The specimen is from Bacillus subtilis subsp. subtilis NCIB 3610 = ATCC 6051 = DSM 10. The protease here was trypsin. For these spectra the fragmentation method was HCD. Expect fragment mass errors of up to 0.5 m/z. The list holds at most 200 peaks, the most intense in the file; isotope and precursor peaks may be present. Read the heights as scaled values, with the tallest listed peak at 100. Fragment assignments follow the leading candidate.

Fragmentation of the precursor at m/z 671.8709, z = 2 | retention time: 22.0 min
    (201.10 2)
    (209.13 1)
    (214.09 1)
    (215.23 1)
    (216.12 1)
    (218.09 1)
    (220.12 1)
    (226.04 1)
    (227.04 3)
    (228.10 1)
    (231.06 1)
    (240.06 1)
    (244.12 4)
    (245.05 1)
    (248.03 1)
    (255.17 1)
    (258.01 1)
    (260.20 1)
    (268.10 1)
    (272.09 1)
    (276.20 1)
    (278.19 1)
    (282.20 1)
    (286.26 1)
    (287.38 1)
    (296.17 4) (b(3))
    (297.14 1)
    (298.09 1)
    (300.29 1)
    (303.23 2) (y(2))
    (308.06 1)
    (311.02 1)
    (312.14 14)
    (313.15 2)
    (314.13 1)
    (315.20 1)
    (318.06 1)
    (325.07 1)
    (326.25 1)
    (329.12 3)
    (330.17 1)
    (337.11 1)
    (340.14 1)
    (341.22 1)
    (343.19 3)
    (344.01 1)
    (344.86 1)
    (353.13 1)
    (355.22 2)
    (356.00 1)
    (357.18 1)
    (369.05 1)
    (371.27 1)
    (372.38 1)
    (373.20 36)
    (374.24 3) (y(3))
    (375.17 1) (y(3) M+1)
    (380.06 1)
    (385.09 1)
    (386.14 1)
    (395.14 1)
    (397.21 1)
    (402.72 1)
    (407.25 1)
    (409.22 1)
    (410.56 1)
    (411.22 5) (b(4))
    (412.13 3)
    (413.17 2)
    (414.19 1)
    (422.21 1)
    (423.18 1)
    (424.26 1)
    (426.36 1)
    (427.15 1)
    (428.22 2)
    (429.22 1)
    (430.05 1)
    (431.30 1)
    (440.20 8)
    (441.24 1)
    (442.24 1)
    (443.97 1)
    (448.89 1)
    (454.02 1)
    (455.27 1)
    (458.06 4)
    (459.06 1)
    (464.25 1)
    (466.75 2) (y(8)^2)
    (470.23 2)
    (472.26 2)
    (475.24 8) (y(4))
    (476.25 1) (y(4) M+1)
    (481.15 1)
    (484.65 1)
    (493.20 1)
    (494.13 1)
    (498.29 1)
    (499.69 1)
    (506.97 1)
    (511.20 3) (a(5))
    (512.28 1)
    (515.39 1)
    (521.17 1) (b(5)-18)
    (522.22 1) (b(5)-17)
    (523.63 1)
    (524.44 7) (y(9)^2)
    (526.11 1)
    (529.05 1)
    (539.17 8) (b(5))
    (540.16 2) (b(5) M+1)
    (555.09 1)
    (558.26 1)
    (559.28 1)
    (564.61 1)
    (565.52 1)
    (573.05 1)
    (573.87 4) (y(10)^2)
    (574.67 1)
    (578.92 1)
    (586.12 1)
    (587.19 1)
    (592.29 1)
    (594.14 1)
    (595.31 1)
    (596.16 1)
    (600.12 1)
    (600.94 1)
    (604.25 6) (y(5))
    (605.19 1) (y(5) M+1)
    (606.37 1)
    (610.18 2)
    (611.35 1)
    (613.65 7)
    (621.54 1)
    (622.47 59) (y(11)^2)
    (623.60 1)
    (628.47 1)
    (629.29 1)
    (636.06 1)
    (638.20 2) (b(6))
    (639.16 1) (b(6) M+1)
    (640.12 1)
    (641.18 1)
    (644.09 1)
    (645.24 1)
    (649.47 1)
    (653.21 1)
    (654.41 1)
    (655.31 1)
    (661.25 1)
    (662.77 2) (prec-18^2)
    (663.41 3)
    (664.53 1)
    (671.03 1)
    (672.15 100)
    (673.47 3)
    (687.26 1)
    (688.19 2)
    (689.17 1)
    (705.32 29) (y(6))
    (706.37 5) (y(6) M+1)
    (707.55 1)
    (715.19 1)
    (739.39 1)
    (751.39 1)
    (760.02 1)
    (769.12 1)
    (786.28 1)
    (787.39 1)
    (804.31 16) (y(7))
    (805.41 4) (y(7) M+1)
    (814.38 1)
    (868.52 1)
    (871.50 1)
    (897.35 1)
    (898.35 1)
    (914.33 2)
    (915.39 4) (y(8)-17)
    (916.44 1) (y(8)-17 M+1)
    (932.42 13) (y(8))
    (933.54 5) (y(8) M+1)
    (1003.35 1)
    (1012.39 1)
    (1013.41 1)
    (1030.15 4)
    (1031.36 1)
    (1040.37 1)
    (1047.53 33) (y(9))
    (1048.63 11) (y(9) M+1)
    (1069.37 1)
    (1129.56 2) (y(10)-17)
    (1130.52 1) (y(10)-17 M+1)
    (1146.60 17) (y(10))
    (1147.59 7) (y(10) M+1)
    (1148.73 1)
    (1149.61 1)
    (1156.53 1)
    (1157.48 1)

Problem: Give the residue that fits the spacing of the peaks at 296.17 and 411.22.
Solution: Difference 115.05, in line with aspartate (D) (residue mass 115.03).

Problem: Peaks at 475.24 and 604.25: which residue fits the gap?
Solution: gap=129.01; residue=glutamate (E); residue mass=129.04

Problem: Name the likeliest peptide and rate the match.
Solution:
  VPVDQVTETAKR (99%)

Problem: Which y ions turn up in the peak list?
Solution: y2, y3, y4, y5, y6, y7, y8, y9, y10 and y11.

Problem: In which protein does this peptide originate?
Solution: Nitrogen regulatory PII-like protein (nrgB, Q07428), residues 72 to 83.